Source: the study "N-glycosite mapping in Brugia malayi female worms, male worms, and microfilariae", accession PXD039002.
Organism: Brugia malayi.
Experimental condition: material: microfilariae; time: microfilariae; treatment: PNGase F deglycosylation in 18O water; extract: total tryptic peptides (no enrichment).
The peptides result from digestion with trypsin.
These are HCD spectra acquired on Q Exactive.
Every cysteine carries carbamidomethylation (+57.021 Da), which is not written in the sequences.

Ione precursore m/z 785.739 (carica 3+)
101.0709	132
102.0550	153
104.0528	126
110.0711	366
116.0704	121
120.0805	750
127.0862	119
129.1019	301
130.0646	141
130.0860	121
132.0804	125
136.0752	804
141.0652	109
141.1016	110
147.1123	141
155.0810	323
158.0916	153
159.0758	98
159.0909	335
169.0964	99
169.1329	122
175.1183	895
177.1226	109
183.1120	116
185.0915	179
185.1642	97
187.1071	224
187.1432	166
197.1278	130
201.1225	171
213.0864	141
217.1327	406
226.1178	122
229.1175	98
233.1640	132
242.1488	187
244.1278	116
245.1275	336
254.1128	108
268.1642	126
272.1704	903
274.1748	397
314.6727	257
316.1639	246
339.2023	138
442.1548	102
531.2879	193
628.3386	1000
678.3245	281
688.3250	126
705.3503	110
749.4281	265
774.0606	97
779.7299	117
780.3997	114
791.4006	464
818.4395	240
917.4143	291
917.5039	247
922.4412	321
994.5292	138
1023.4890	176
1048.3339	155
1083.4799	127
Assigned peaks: {"M immonium": 104.0528, "Y immonium": 136.0752, "y1-NH3": 158.0916, "y1": 175.1183, "b2-H2O": 226.1178, "internal-GIA": 242.1488, "b2": 244.1278, "internal-PGI": 268.1642, "y6²⁺": 314.6727, "b3-H2O": 339.2023, "y5": 531.2879, "y6": 628.3386, "b6-NH3": 688.3250, "b6": 705.3503, "p-H2O³⁺": 779.7299, "y7": 791.4006, "b7": 818.4395, "b8": 917.5039, "y8": 922.4412, "y9": 1023.4890}
Candidate peptides: {"KDLYANIVLSGGTTMYPGIADR": 0.90}
Monoisotopic mass: 2354.1940 Da | Backbone bonds with an ion: 10 of 21 | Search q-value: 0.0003 | Precursor neutral mass: 2354.195 Da | Stretches of unproven order: K1-D2, L3-N6, L9-T13, G18-D21